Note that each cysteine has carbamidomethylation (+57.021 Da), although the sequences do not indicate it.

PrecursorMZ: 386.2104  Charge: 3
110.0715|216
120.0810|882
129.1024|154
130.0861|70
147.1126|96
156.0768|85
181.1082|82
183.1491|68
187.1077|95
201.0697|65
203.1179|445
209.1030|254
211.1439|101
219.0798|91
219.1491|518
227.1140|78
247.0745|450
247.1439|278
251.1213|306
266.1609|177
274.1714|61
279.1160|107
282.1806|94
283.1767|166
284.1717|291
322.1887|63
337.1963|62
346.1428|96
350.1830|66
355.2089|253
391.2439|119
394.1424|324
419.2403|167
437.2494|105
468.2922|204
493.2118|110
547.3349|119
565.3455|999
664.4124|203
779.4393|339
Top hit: VFMDVPLAHK (confidence 99%)
Modifications: none
Molecular formula: C54H85N13O13S
Calculated mass: 1155.6111 Da
Bonds covered: 8 of 9
Order not fixed by the main ion series: V1-F2
Interpreted peaks: 110.0715 -> Imm-H, 120.0810 -> Imm-F, 129.1024 -> y1-H2O, 130.0861 -> y1-NH3, 147.1126 -> y1, 181.1082 -> int. AH-CO, 183.1491 -> int. PL-CO, 209.1030 -> int. AH, 211.1439 -> int. PL, 219.0798 -> int. MD-CO, 219.1491 -> a2, 247.0745 -> int. MD, 247.1439 -> b2, 251.1213 -> int. FM-CO, 266.1609 -> y2-H2O, 279.1160 -> int. FM, 282.1806 -> int. PLA, 283.1767 -> y5++, 284.1717 -> y2, 322.1887 -> int. LAH, 337.1963 -> y3-H2O, 346.1428 -> int. MDV, 355.2089 -> y3, 394.1424 -> int. FMD, 419.2403 -> int. PLAH, 468.2922 -> y4, 493.2118 -> b4, 565.3455 -> y5, 664.4124 -> y6, 779.4393 -> y7

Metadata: Derived from Homo sapiens. Peptides were fragmented with HCD.